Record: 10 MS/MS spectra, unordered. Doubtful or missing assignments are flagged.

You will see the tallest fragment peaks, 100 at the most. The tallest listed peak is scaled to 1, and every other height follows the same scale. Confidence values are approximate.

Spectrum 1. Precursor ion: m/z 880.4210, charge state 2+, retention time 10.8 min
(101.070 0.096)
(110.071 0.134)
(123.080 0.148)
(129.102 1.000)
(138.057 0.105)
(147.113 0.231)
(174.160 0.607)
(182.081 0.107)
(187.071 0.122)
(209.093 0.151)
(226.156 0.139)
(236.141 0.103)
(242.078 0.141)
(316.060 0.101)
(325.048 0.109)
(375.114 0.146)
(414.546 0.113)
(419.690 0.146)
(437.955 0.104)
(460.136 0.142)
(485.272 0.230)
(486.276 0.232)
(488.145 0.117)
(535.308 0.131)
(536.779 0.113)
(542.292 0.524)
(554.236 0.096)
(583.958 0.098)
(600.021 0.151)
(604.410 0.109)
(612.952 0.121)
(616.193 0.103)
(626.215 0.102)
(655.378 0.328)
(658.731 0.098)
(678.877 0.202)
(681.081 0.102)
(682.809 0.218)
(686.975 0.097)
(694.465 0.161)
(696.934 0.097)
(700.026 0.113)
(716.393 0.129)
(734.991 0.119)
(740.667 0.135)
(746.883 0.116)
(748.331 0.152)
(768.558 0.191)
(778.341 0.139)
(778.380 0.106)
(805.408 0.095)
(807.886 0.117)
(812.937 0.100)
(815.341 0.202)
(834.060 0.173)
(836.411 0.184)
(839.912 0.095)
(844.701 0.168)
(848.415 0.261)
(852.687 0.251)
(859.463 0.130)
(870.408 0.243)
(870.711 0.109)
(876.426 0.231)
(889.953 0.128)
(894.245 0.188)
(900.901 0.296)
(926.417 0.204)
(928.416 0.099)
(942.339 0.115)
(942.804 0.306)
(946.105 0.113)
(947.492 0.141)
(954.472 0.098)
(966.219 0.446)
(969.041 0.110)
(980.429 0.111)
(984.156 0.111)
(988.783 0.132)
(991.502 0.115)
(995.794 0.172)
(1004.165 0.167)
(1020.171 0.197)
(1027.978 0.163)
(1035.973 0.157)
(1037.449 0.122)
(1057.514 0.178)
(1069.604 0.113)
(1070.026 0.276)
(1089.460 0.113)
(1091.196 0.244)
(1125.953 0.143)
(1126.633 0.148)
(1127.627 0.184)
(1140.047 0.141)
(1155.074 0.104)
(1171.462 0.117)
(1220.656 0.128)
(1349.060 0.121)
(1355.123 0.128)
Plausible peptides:
1. GEQGDM[Oxidation]GPIGFIGPP[Oxidation]GAK, 0.35
Neutral mass: 1758.827 Da
Assigned peaks:
- 101.070: immonium Q
- 129.102: y1-18
- 147.113: y1
- 187.071: b2
- 485.272: y5
- 535.308: y11^2
- 542.292: y6
- 655.378: y7
- 778.380: y16-18^2
- 848.415: precursor-64^2
- 859.463: y9
- 1069.604: y11
- 1126.633: y12
- 1127.627: y12 isotope

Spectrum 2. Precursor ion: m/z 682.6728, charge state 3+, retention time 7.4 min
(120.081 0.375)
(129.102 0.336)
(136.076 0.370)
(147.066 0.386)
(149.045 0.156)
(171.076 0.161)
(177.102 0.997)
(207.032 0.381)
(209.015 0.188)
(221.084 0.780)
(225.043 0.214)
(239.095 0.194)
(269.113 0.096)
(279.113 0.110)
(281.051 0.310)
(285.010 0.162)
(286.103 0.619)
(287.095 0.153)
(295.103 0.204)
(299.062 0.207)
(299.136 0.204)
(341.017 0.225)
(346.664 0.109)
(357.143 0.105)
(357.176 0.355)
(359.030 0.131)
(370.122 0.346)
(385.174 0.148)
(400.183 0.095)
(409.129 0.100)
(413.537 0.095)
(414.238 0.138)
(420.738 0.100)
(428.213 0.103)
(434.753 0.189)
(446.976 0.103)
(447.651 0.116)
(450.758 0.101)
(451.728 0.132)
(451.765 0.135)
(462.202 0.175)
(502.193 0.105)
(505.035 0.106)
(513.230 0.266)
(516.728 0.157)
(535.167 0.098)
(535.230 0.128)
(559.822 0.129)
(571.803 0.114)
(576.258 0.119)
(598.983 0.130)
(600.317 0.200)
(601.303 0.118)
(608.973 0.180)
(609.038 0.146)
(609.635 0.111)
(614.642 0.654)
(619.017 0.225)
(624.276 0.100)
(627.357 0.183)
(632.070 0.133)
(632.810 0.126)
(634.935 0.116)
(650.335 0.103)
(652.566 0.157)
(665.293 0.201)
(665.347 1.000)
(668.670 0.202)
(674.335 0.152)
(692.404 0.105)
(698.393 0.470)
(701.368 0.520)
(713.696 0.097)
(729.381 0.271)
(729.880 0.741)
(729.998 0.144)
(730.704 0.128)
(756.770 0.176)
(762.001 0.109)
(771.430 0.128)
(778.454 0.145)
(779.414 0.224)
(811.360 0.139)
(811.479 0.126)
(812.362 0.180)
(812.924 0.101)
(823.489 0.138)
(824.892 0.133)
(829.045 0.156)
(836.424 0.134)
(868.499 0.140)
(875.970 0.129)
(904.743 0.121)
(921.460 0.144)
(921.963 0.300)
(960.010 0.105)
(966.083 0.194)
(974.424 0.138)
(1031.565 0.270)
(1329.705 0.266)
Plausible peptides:
1. GFP[Oxidation]GDVGAP[Oxidation]GQYGLAGRP[Oxidation]GPK, 0.65
2. GFP[Oxidation]GDVGAP[Oxidation]GQYGLAGRPGP[Oxidation]K, 0.05
Same sequence; the site is what is uncertain.
Neutral mass: 2044.997 Da
Assigned peaks (best match):
- 120.081: immonium F
- 129.102: y1-18
- 136.076: immonium Y
- 177.102: a2
- 286.103: P[Oxidation]GD internal
- 299.136: P[Oxidation]GQ internal
- 385.174: P[Oxidation]GDV internal
- 414.238: y4
- 434.753: y9^2
- 513.230: P[Oxidation]GDVGA internal
- 571.803: y11-17^2
- 600.317: y12-17^2
- 614.642: y19^3
- 627.357: y6
- 665.347: y13^2
- 698.393: y7
- 729.381: y15^2
- 811.479: y8
- 812.362: b9-18
- 836.424: y17^2
- 868.499: y9
- 921.460: y19^2
- 921.963: y19^2 isotope
- 1031.565: y10
- 1329.705: y13

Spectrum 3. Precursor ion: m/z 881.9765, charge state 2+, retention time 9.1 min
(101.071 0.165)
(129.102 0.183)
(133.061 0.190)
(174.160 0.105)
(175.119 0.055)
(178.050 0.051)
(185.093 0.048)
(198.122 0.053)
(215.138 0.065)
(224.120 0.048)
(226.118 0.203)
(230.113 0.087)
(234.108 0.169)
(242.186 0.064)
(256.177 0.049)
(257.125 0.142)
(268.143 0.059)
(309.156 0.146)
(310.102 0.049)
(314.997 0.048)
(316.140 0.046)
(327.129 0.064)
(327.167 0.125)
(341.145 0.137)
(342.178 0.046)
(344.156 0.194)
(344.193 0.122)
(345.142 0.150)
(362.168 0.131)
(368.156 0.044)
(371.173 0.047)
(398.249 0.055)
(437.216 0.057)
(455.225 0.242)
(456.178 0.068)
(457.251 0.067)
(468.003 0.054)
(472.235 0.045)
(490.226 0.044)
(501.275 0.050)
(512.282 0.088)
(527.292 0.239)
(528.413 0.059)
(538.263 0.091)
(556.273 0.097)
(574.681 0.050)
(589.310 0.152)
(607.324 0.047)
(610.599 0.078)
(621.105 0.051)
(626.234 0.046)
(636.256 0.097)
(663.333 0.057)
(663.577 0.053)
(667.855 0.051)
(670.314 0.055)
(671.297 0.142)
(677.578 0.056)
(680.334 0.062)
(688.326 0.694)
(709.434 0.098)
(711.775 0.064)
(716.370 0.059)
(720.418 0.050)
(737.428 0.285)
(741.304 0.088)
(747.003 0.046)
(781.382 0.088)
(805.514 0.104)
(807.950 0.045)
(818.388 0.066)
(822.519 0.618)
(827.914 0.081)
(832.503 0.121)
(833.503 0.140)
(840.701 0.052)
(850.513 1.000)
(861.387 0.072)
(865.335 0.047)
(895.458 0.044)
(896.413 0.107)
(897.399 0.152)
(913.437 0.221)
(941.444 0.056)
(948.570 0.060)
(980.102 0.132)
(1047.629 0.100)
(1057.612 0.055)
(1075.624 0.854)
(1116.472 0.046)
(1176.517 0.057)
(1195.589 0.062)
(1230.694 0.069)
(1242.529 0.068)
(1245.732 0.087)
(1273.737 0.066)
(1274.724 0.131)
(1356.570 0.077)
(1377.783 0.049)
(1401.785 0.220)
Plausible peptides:
1. EIQRPLIPQPTQQTN, 0.99
PTMs: none
Precursor mass error: +0.6 ppm
Explained intensity: 62%
Protein: LP21121p (dmCG15098, Q4QQB9)
Neutral mass: 1761.938 Da
Assigned peaks:
- 101.071: immonium Q
- 133.061: y1
- 198.122: PQ-28 internal
- 215.138: a2
- 226.118: PQ internal
- 230.113: TQ internal
- 234.108: y2
- 257.125: QQ internal
- 309.156: QPT-18 internal
- 327.167: QPT internal
- 344.156: y3-18
- 345.142: y3-17
- 362.168: y3
- 398.249: IQR internal
- 455.225: QPTQ internal
- 490.226: y4
- 527.292: b4
- 556.273: PTQQT internal
- 607.324: b5-17
- 670.314: y6-18
- 671.297: y6-17
- 680.334: PQPTQQ internal
- 688.326: y6
- 709.434: a6
- 737.428: b6
- 822.519: a7
- 832.503: b7-18
- 850.513: b7
- 896.413: y8-17
- 913.437: y8
- 1047.629: a9
- 1057.612: b9-18
- 1075.624: b9
- 1245.732: a11
- 1273.737: b11
- 1401.785: b12

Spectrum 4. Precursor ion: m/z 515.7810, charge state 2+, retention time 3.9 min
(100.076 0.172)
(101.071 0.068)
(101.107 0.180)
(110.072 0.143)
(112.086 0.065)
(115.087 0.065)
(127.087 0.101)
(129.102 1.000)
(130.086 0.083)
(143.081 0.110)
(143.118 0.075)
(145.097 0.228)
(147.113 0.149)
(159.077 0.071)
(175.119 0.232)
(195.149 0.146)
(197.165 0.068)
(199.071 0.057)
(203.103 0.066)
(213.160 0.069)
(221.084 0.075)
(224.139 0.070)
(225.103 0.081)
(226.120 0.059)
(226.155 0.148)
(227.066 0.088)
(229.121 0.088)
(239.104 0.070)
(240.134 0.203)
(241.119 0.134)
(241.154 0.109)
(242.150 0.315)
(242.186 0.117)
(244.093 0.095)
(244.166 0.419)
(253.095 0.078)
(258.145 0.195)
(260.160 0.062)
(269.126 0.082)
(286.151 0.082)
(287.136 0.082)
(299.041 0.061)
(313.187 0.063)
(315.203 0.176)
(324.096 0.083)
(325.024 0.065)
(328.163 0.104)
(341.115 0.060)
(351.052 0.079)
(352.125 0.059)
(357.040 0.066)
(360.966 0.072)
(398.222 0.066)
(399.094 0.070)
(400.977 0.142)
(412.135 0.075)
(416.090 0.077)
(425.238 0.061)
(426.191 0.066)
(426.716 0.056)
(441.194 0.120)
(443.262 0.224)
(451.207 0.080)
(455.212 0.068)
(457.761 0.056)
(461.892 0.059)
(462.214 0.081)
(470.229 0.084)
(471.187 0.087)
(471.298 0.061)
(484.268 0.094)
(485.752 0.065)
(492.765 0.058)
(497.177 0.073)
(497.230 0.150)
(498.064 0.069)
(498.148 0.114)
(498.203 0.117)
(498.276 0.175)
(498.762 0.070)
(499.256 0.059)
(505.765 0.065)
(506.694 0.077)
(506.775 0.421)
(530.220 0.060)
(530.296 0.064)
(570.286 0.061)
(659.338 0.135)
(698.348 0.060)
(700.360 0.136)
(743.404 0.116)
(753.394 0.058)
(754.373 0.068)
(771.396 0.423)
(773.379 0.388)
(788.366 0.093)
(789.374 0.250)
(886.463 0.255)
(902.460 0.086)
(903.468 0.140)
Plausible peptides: unidentified
Neutral mass: 1029.547 Da

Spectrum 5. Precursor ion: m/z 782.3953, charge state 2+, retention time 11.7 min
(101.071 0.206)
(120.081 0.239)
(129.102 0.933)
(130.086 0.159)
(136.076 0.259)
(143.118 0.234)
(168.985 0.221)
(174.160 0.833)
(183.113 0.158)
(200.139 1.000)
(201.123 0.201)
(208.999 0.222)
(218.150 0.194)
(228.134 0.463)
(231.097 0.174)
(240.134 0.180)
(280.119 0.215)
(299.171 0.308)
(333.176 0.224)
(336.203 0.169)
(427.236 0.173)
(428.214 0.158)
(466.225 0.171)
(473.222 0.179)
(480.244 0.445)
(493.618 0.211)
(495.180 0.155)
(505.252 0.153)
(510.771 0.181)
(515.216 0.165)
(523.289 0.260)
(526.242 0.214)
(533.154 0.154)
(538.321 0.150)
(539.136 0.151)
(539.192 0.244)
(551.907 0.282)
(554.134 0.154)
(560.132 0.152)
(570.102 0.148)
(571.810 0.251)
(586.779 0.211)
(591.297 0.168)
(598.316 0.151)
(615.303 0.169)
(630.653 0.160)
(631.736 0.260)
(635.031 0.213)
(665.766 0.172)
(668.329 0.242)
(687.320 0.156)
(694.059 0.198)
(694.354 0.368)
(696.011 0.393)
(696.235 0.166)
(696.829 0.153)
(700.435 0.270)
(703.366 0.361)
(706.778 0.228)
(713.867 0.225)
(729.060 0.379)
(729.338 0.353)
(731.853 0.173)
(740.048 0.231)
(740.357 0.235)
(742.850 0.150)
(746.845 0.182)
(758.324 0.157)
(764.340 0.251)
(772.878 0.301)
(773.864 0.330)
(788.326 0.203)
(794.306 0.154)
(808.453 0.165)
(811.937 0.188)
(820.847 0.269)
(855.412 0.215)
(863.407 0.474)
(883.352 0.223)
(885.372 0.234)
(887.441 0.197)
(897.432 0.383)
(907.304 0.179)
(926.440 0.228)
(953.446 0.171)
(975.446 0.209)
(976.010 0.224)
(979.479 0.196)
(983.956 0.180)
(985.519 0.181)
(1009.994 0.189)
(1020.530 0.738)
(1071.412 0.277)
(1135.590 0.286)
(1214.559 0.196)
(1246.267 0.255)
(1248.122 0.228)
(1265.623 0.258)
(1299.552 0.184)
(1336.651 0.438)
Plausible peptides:
1. QVAMNPTQTIFDAK, 0.80
Neutral mass: 1562.776 Da
Assigned peaks:
- 101.071: a1
- 120.081: immonium F
- 129.102: y1-18
- 130.086: y1-17
- 200.139: a2
- 201.123: y2-17
- 218.150: y2
- 228.134: b2
- 299.171: b3
- 333.176: y3
- 428.214: PTQT internal
- 480.244: y4
- 510.771: y9^2
- 526.242: b5-18
- 953.446: b9-18
- 1020.530: y9
- 1265.623: y11
- 1336.651: y12

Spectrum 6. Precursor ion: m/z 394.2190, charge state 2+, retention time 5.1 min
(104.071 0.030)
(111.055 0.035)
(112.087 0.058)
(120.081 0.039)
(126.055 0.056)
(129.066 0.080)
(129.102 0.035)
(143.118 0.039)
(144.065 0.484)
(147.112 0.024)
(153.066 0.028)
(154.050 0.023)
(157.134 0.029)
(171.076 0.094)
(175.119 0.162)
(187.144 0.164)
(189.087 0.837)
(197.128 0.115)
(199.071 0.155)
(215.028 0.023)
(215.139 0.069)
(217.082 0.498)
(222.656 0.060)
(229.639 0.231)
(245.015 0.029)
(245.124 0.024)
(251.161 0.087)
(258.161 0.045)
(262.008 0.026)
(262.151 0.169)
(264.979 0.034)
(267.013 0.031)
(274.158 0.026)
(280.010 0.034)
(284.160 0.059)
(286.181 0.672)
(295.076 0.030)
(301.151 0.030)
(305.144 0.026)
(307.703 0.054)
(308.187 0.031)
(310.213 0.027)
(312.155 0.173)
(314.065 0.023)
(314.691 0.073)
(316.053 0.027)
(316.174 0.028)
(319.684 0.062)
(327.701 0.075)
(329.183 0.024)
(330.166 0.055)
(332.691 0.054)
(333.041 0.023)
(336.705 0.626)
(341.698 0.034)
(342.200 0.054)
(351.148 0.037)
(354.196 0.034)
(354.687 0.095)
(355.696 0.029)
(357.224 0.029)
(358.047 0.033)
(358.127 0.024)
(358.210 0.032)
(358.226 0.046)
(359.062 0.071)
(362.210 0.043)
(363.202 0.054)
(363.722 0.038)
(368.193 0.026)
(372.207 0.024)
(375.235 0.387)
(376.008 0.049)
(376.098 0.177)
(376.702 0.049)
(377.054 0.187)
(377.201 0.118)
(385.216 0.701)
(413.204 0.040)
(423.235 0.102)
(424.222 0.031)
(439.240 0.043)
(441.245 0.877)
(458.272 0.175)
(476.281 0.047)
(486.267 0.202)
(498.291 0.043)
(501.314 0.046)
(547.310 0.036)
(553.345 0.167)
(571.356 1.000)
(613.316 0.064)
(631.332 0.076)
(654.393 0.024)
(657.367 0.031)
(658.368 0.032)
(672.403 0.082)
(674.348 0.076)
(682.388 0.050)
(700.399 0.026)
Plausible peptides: none found
Neutral mass: 786.423 Da

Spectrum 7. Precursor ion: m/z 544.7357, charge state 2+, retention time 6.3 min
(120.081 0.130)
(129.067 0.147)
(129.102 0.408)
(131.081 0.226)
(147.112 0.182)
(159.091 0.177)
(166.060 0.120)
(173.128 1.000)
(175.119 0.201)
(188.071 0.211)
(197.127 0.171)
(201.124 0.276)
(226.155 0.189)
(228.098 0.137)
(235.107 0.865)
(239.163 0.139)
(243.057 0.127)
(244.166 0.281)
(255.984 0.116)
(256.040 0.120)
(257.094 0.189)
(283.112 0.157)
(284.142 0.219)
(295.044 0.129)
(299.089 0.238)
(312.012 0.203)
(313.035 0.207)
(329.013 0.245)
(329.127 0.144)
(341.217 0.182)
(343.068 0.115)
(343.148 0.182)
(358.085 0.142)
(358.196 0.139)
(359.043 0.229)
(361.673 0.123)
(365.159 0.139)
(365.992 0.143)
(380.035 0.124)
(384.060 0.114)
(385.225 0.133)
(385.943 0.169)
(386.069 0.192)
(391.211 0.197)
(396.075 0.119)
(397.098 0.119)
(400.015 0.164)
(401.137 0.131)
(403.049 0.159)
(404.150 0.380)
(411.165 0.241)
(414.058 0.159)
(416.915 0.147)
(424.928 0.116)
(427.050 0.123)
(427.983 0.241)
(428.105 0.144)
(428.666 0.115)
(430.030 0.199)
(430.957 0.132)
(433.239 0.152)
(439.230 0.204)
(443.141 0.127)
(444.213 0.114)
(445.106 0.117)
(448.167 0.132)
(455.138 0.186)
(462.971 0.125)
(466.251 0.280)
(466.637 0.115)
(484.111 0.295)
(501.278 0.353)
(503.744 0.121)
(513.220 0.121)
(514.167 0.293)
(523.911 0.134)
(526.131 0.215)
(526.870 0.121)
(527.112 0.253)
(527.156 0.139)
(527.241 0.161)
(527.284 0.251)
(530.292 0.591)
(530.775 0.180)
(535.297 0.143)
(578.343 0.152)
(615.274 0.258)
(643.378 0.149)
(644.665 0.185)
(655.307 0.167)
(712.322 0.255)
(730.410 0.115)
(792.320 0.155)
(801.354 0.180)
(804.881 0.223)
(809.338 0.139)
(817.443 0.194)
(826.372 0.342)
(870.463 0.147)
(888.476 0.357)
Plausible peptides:
1. DFNGTDYTR, 0.80
Neutral mass: 1087.457 Da
Assigned peaks:
- 120.081: immonium F
- 175.119: y1
- 235.107: a2
- 439.230: y3
- 655.307: y5
- 712.322: y6
- 809.338: y7-17
- 826.372: y7

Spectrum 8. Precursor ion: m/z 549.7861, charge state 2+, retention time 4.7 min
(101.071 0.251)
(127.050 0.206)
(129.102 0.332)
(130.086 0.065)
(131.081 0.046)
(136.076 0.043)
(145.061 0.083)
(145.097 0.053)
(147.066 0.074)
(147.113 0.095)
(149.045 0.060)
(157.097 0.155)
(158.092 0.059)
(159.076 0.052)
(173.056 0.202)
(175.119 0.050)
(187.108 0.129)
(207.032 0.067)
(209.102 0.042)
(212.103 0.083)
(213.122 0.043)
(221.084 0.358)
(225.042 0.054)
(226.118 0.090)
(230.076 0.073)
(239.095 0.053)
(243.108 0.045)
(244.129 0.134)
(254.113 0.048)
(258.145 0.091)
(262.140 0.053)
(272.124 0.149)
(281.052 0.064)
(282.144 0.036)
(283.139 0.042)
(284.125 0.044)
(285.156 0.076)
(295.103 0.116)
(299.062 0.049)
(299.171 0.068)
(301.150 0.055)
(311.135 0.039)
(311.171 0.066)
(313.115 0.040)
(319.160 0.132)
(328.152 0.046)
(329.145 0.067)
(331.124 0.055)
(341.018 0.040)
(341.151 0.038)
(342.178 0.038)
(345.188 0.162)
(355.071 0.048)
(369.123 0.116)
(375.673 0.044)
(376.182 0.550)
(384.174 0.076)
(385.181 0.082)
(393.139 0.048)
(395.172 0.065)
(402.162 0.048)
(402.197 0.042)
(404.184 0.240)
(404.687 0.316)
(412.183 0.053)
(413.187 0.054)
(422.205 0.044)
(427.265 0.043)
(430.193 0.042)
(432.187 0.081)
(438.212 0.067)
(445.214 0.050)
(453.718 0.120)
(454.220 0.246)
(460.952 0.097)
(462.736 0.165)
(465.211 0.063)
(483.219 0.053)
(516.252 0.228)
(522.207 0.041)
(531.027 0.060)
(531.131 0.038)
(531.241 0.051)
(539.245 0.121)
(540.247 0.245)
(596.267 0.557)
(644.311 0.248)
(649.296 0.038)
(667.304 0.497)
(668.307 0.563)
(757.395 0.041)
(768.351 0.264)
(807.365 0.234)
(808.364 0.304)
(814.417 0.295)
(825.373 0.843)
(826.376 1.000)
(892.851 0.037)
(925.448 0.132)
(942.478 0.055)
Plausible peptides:
1. GVQGLQGNP[Oxidation]GR, 0.40
Neutral mass: 1097.558 Da
Assigned peaks:
- 101.071: immonium Q
- 129.102: a2
- 157.097: b2
- 158.092: y1-17
- 175.119: y1
- 285.156: b3
- 342.178: b4
- 345.188: y3
- 516.252: y5
- 644.311: y6
- 757.395: y7
- 814.417: y8
- 925.448: y9-17
- 942.478: y9

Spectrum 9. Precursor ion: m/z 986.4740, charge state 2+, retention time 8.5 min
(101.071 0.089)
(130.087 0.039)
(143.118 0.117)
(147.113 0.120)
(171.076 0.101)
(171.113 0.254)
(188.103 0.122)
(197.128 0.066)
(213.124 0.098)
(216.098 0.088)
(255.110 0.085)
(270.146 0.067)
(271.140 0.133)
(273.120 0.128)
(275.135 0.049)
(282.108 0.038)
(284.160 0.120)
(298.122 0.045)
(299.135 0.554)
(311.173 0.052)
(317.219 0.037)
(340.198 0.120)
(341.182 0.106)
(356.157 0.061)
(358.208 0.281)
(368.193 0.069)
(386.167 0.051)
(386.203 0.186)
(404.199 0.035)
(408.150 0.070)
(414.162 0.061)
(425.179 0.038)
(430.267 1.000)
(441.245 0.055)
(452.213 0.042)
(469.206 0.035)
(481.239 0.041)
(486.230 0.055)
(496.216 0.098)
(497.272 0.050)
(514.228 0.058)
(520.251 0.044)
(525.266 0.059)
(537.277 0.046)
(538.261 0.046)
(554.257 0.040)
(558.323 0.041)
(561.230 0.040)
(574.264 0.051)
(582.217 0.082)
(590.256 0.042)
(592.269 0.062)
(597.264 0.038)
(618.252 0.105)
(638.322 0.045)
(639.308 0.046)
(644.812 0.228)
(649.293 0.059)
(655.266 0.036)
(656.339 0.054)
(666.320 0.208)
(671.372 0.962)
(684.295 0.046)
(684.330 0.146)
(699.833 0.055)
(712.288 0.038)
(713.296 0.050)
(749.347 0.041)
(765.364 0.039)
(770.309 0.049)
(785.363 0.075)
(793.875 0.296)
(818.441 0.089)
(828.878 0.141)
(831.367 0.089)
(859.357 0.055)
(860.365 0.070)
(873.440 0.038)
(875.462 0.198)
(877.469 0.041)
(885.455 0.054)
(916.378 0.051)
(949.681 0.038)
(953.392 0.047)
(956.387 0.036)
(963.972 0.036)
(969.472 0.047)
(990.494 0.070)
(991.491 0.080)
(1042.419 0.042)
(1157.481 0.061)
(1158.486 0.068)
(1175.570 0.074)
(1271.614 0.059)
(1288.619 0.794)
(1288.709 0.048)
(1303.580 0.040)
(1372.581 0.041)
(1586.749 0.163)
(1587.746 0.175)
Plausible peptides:
1. GLAGSP[Oxidation]GQP[Oxidation]GQDGFP[Oxidation]GAP[Oxidation]GLK, 0.35
2. GIAGSP[Oxidation]GQP[Oxidation]GQDGFP[Oxidation]GAP[Oxidation]GLK, 0.35
I/L variants: identical fragment masses.
Neutral mass: 1970.933 Da
Assigned peaks (best match):
- 101.071: immonium Q
- 130.087: y1-17
- 143.118: a2
- 147.113: y1
- 171.076: P[Oxidation]G internal
- 171.113: b2
- 216.098: AGS internal
- 284.160: P[Oxidation]GL internal
- 299.135: P[Oxidation]GQ internal
- 317.219: y3
- 356.157: GQP[Oxidation]G internal
- 358.208: a5
- 368.193: b5-18
- 386.167: SP[Oxidation]GQ internal
- 386.203: b5
- 414.162: P[Oxidation]GQD internal
- 430.267: y4
- 469.206: P[Oxidation]GQP[Oxidation]G internal
- 481.239: b6-18
- 525.266: P[Oxidation]GAP[Oxidation]GL internal
- 538.261: b7-18
- 558.323: y6
- 597.264: P[Oxidation]GQP[Oxidation]GQ internal
- 618.252: P[Oxidation]GQDGF internal
- 644.812: y13^2
- 656.339: a8
- 666.320: b8-18
- 671.372: y7
- 684.330: b8
- 699.833: y14-18^2
- 785.363: y16-17^2
- 793.875: y16^2
- 818.441: y8
- 828.878: y17-17^2
- 875.462: y9
- 990.494: y10
- 991.491: y10 isotope
- 1175.570: y12
- 1288.619: y13
- 1586.749: y16
- 1587.746: y16 isotope

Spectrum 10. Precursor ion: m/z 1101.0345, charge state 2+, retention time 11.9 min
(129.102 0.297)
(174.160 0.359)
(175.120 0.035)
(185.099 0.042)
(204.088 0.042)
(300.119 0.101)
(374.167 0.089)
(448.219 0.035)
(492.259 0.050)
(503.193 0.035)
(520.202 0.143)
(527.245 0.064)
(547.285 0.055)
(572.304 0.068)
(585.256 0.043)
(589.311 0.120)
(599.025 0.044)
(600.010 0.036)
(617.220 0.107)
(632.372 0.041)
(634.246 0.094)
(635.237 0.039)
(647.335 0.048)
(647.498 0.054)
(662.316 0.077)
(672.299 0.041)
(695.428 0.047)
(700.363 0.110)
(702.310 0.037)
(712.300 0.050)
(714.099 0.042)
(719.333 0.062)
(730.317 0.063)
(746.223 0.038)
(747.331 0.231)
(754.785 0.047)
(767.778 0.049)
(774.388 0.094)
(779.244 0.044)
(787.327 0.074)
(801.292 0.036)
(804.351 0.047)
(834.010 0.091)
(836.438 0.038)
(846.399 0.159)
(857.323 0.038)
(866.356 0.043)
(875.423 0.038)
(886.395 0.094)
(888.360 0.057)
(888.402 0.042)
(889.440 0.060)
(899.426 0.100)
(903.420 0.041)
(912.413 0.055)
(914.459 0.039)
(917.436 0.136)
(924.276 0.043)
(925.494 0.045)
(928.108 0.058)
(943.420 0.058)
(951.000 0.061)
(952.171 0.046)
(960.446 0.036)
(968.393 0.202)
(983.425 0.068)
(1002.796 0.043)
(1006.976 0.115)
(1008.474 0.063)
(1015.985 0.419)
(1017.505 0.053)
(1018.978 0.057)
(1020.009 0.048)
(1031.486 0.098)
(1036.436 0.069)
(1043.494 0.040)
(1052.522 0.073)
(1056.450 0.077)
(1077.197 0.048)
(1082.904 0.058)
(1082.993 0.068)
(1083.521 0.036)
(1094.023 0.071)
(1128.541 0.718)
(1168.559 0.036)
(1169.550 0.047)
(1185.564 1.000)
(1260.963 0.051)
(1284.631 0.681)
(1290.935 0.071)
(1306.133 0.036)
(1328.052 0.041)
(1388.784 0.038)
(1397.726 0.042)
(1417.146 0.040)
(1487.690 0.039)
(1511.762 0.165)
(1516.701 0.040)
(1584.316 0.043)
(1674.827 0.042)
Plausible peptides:
1. GLP[Oxidation]GEGYNIVGPP[Oxidation]GSQGPP[Oxidation]GFR, 0.70
Neutral mass: 2200.054 Da
Assigned peaks:
- 175.120: y1
- 300.119: P[Oxidation]GE internal
- 448.219: GYNI internal
- 492.259: y4
- 520.202: P[Oxidation]GEGY internal
- 527.245: b6
- 589.311: y5
- 634.246: P[Oxidation]GEGYN internal
- 672.299: b7-18
- 774.388: y7
- 787.327: b8-17
- 804.351: b8
- 889.440: a9
- 899.426: b9-18
- 917.436: b9
- 1006.976: y20-18^2
- 1015.985: y20^2
- 1031.486: y10
- 1128.541: y11
- 1185.564: y12
- 1284.631: y13
- 1397.726: y14
- 1511.762: y15
- 1674.827: y16

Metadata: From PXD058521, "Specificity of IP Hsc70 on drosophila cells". Taxonomy: Drosophila melanogaster. The study checks the specificity of a polyclonal anti-Hsc70-4 antibody in Drosophila S2 cells. Proteins were immunoprecipitated with anti-Hsc70-4 or a control IgG from S2naive cells, which do not take up dsRNA, and from S2Xpress cells, which were adapted to protein-free medium and do take it up. Co-precipitated proteins were identified by LC-MS/MS. Immunoprecipitation with anti-Hsc70-4 or control rabbit IgG, elution in Laemmli buffer, SPE cleanup, on-bead trypsin digestion, nanoLC-MS/MS on a Vanquish Neo LC coupled to an Astral mass spectrometer. Sample conditions: material: cells. Protease for the digest: trypsin. Fragmentation by HCD.